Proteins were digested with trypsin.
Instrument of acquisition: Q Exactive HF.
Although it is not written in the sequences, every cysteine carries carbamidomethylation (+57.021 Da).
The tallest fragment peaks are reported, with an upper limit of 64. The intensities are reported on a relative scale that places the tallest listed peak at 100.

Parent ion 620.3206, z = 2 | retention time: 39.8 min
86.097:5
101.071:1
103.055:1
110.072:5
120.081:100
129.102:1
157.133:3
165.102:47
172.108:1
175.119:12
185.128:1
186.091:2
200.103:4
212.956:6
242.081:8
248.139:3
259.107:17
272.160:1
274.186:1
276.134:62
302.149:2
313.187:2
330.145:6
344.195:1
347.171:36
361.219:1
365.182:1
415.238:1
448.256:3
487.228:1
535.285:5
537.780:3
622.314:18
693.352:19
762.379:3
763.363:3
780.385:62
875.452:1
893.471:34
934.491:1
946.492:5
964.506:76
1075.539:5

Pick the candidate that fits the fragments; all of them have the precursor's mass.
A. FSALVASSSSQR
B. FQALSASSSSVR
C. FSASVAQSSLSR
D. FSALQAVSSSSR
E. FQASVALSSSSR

Answer: B

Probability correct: 0.99
Fragment matches:
- 175.119: y1
- 274.186: y2
- 361.219: y3
- 448.256: y4
- 535.285: y5
- 622.314: y6
- 693.352: y7
- 780.385: y8
- 893.471: y9
- 964.506: y10
- 276.134: b2
- 347.171: b3
- 344.195: y3-NH3
- 762.379: y8-H2O
- 763.363: y8-NH3
- 875.452: y9-H2O
- 946.492: y10-H2O
- 1075.539: y11-NH3
- 537.780: y11-H2O 2+
- 259.107: b2-NH3
- 330.145: b3-NH3
- 248.139: a2
- 157.133: internal AL-CO
- 172.108: internal QA-CO
- 185.128: internal AL
- 200.103: internal QA
- 272.160: internal ALS
- 313.187: internal QAL
- 86.097: imm(L/I)
- 101.071: imm(Q)
- 120.081: imm(F)